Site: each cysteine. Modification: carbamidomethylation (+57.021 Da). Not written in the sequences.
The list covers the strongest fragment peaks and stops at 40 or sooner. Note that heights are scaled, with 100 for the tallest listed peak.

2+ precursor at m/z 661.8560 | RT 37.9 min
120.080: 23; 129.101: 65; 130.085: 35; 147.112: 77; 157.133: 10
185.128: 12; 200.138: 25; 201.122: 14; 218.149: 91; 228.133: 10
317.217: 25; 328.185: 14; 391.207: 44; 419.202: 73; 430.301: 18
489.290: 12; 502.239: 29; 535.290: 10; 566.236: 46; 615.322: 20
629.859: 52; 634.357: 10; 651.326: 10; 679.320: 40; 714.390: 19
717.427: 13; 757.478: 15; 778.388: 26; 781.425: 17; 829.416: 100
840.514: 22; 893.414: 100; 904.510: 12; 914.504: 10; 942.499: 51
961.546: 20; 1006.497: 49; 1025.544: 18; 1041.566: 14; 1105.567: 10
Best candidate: [-17.0265]-QGIHM[+15.9949]LVDIVAK, 99%
Mods: cyclisation to pyroglutamate on the N-terminus and oxidation on M5; Calculated monoisotopic mass: 1321.7064 Da; Intensity explained: 87%; Species: Flavobacterium johnsoniae; Order not shown by the fragments: Q1-I3
Peak assignments:
829.416 → b8-CH4SO
893.414 → b8
218.149 → y2
147.112 → y1
419.202 → b4
129.101 → y1-H2O
629.859 → prec-CH4SO++
942.499 → b9-CH4SO
1006.497 → b9
566.236 → b5
391.207 → a4
679.320 → b6
130.085 → y1-NH3
502.239 → b5-CH4SO
778.388 → b7
317.217 → y3
200.138 → y2-H2O
840.514 → y8-CH4SO
615.322 → b6-CH4SO
714.390 → b7-CH4SO
430.301 → y4
757.478 → y7
1041.566 → y9
201.122 → y2-NH3
328.185 → int LVD
904.510 → y8
1105.567 → b10
651.326 → a6

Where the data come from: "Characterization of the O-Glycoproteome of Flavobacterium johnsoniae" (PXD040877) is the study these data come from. Source organism: Flavobacterium johnsoniae UW101. Experimental condition: strain: UW101; material: soluble fraction; extract: SDS-PAGE gel bands, trypsin digest. Protein digestion was performed with trypsin. Data were collected on Orbitrap Fusion Lumos.